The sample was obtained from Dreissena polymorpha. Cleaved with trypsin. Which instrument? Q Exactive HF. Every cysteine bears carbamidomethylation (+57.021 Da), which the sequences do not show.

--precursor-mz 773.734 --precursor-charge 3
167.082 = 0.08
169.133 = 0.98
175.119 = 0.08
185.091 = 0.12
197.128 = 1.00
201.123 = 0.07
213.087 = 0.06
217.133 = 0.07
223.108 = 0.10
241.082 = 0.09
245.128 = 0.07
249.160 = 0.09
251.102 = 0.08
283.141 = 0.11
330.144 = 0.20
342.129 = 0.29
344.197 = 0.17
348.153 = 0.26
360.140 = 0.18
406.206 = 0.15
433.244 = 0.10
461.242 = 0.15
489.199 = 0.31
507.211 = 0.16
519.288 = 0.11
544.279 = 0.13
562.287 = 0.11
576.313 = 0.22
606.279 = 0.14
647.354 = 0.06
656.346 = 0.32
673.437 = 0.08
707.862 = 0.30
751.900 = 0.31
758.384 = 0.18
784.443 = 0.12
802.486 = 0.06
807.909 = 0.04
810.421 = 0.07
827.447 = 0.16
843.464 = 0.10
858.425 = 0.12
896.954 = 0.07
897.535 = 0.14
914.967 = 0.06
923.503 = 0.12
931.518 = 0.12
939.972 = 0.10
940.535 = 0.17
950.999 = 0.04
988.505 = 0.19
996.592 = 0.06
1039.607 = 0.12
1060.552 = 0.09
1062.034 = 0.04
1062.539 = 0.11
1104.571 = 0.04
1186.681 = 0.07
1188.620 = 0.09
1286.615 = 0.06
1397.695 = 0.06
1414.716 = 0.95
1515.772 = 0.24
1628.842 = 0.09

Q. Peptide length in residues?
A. Number of residues: 20.

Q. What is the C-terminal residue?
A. The residue is lysine (K).

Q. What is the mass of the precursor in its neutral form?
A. Computed: 2318.180 Da. Method: (m/z − 1.00728) × 3.

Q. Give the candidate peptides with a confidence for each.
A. PVFPSYLTPEQEEELRSVAK
Estimated confidence: 0.99

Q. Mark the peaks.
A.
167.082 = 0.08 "int(PS-H2O)"
169.133 = 0.98 "a2"
175.119 = 0.08 "?"
185.091 = 0.12 "int(PS)"
197.128 = 1.00 "b2"
201.123 = 0.07 "y2-NH3"
213.087 = 0.06 "?"
217.133 = 0.07 "int(FP-CO)"
223.108 = 0.10 "int(SY-CO)"
241.082 = 0.09 "?"
245.128 = 0.07 "int(FP)"
249.160 = 0.09 "?"
251.102 = 0.08 "int(SY)"
283.141 = 0.11 "?"
330.144 = 0.20 "int(PSY-H2O)"
342.129 = 0.29 "?"
344.197 = 0.17 "b3"
348.153 = 0.26 "int(PSY)"
360.140 = 0.18 "?"
406.206 = 0.15 "?"
433.244 = 0.10 "?"
461.242 = 0.15 "int(PSYL)"
489.199 = 0.31 "?"
507.211 = 0.16 "?"
519.288 = 0.11 "?"
544.279 = 0.13 "?"
562.287 = 0.11 "int(PSYLT)"
576.313 = 0.22 "?"
606.279 = 0.14 "?"
647.354 = 0.06 "?"
656.346 = 0.32 "?"
673.437 = 0.08 "y6"
707.862 = 0.30 "y12^2"
751.900 = 0.31 "?"
758.384 = 0.18 "y13^2"
784.443 = 0.12 "?"
802.486 = 0.06 "y7"
807.909 = 0.04 "?"
810.421 = 0.07 "?"
827.447 = 0.16 "?"
843.464 = 0.10 "?"
858.425 = 0.12 "?"
896.954 = 0.07 "?"
897.535 = 0.14 "?"
914.967 = 0.06 "?"
923.503 = 0.12 "?"
931.518 = 0.12 "y8"
939.972 = 0.10 "y16^2"
940.535 = 0.17 "?"
950.999 = 0.04 "?"
988.505 = 0.19 "y17^2"
996.592 = 0.06 "?"
1039.607 = 0.12 "?"
1060.552 = 0.09 "y9"
1062.034 = 0.04 "y18^2"
1062.539 = 0.11 "?"
1104.571 = 0.04 "?"
1186.681 = 0.07 "?"
1188.620 = 0.09 "y10"
1286.615 = 0.06 "?"
1397.695 = 0.06 "y12-NH3"
1414.716 = 0.95 "y12"
1515.772 = 0.24 "y13"
1628.842 = 0.09 "y14"

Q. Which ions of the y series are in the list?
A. y6, y7, y8, y9, y10, y12, y13, y14, y16, y17 and y18.